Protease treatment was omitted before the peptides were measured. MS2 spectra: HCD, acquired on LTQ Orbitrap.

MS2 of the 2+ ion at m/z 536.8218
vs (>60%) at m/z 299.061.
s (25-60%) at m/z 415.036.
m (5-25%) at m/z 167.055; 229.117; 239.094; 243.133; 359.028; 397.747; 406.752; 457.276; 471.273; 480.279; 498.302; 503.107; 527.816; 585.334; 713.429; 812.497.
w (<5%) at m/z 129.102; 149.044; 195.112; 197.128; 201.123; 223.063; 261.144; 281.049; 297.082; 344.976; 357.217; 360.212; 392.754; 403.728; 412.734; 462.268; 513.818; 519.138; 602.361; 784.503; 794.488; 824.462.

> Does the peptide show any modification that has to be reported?
None to report.

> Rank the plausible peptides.
RLVESKVEL 99%

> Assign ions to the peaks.
243.13 = y2-H2O; 261.14 = y2; 357.22 = b6²⁺; 360.21 = y3; 397.75 = b7-H2O²⁺; 406.75 = b7²⁺; 462.27 = b8-H2O²⁺; 471.27 = b8²⁺; 498.30 = b4; 527.82 = precursor-H2O²⁺; 585.33 = b5; 713.43 = b6; 784.50 = a7; 794.49 = b7-H2O; 812.50 = b7

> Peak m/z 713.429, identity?
Peak m/z 713.429 -> b6: the first 6 residues (RLVESK), charge 1+.

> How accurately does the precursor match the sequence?
The calculated m/z comes out at 536.8217, for an error of +0.2 ppm.